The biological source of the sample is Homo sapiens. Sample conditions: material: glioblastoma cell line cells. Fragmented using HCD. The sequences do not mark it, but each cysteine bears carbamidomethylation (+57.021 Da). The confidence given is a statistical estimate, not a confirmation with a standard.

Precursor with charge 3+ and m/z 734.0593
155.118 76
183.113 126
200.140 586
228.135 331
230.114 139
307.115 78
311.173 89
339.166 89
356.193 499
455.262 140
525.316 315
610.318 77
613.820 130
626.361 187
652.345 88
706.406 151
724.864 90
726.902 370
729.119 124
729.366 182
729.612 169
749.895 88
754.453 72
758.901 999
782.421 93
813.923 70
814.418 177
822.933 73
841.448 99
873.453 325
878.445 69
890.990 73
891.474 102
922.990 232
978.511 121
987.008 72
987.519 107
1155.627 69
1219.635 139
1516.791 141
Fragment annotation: 525.316 (y5); 626.361 (y6); 754.453 (y7); 1219.635 (y11); 610.318 (y11²⁺); 1516.791 (y14); 758.901 (y14²⁺); 822.933 (y15²⁺); 873.453 (y16²⁺); 922.990 (y17²⁺); 987.008 (y18²⁺); 228.135 (b2); 356.193 (b3); 455.262 (b4); 1155.627 (y11-CH4SO); 726.902 (y14-CH4SO²⁺); 749.895 (y14-H2O²⁺); 813.923 (y15-H2O²⁺); 814.418 (y15-NH3²⁺); 890.990 (y17-CH4SO²⁺); 978.511 (y18-NH3²⁺); 339.166 (b3-NH3); 878.445 (b16-NH3²⁺); 200.140 (a2); 230.114 (internal TQ)
Assignment: NLQVTQPTVGM[+15.9949]NFKTPRGPV - probable
Error: +4.1 ppm; Share of listed intensity explained: 76%; From protein: Small ribosomal subunit protein eS17 (RPS17, P08708); Organism: Homo sapiens; Order not fixed by the main ion series: N1-L2, P7-V9, G10-F13, P16-V20